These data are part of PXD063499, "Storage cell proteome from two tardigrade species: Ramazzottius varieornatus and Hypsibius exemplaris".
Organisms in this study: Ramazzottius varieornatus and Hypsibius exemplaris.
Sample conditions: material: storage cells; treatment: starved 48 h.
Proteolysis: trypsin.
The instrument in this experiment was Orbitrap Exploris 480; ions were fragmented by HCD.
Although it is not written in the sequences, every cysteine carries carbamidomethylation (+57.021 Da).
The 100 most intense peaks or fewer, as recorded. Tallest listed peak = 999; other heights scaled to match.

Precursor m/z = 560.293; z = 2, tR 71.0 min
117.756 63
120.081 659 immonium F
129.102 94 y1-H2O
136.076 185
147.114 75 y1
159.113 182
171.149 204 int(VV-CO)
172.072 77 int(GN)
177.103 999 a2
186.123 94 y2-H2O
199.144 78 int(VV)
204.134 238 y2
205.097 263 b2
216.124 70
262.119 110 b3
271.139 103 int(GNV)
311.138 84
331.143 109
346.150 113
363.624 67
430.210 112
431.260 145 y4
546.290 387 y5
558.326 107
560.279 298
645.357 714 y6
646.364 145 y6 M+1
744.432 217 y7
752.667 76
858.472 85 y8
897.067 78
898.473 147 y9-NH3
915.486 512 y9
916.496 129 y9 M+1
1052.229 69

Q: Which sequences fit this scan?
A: GFGNVVDNLGK
Assignment confidence: 0.99

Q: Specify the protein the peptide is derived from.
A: Minor histocompatibility antigen H13 (RvY_16762-1, A0A1D1W0B6, Ramazzottius varieornatus), residues 11 to 21.